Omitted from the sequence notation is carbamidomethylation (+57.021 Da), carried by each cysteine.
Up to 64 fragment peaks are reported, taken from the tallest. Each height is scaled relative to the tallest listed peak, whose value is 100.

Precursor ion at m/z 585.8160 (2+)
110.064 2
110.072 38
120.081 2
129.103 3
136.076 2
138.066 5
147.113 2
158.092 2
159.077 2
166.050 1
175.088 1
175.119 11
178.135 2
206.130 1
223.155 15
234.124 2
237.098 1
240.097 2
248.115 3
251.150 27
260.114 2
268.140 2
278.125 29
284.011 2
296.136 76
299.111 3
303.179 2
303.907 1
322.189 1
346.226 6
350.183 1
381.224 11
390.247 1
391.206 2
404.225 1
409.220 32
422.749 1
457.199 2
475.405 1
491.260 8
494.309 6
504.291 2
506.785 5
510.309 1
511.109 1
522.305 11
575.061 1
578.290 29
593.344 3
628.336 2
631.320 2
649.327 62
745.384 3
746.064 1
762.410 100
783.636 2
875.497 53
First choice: SAHLLASSTQR
How sure: firm
Molecular formula: C48H83N17O17
Matched intensity: 90%
Backbone bonds with an ion: 9 of 10
Protein match: AP-3 complex subunit delta-1 (AP3D1, O14617)
Position in protein: 465-475
Precursor neutral mass: 1169.617 Da
Peak identities:
110.064 2 unassigned
110.072 38 imm H
120.081 2 unassigned
129.103 3 unassigned
136.076 2 unassigned
138.066 5 unassigned
147.113 2 unassigned
158.092 2 y1-NH3
159.077 2 b2
166.050 1 unassigned
175.088 1 unassigned
175.119 11 y1
178.135 2 unassigned
206.130 1 unassigned
223.155 15 int(HL-CO)
234.124 2 unassigned
237.098 1 unassigned
240.097 2 unassigned
248.115 3 unassigned
251.150 27 int(HL)
260.114 2 unassigned
268.140 2 a3
278.125 29 b3-H2O
284.011 2 unassigned
296.136 76 b3
299.111 3 unassigned
303.179 2 y2
303.907 1 unassigned
322.189 1 int(AHL)
346.226 6 unassigned
350.183 1 unassigned
381.224 11 a4
390.247 1 unassigned
391.206 2 b4-H2O
404.225 1 y3
409.220 32 b4
422.749 1 unassigned
457.199 2 unassigned
475.405 1 unassigned
491.260 8 y4
494.309 6 a5
504.291 2 b5-H2O
506.785 5 y9(2+)
510.309 1 unassigned
511.109 1 unassigned
522.305 11 b5
575.061 1 unassigned
578.290 29 y5
593.344 3 b6
628.336 2 unassigned
631.320 2 y6-H2O
649.327 62 y6
745.384 3 y7-NH3
746.064 1 unassigned
762.410 100 y7
783.636 2 unassigned
875.497 53 y8

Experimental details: organism=Homo sapiens. Precursor fragmentation: HCD.